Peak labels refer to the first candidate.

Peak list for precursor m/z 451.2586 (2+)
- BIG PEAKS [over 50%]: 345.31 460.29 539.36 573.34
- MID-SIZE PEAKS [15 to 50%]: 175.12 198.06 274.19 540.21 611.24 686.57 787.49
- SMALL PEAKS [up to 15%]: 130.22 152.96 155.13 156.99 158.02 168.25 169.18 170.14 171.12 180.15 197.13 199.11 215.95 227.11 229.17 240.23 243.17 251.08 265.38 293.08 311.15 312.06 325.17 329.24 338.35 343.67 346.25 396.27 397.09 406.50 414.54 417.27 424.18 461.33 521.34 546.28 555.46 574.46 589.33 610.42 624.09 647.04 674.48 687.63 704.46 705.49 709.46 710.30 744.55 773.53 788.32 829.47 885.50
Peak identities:
175.12: y1
274.19: y2
345.31: y3
460.29: y4
573.34: y5
686.57: y6
773.53: y7
329.24: b3
158.02: y1-NH3
198.06: b2-H2O
311.15: b3-H2O
312.06: b3-NH3
424.18: b4-H2O
539.36: b5-H2O
610.42: b6-H2O
611.24: b6-NH3
709.46: b7-H2O
710.30: b7-NH3
461.33: y4 isotope
540.21: b5-H2O isotope
574.46: y5 isotope
687.63: y6 isotope
Assignment: QSILDAVR (firm, 99%)
Monoisotopic mass: 900.5029 Da
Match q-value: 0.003
Protein: Ribonuclease R (rnr, O32231)
Neutral mass: 900.503 Da
Cleavage: one end was not made by the enzyme

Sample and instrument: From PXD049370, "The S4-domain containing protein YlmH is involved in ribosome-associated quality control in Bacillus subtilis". Taxonomy: Bacillus subtilis subsp. subtilis str. 168. Sample details: strain: 168; material: cells; medium: LB; extract: anti-FLAG affinity pull-down, in-gel tryptic digest. The enzyme used for digestion was trypsin. Instrument: Q Exactive Plus. MS2 resolution: low (0.5 m/z tolerance).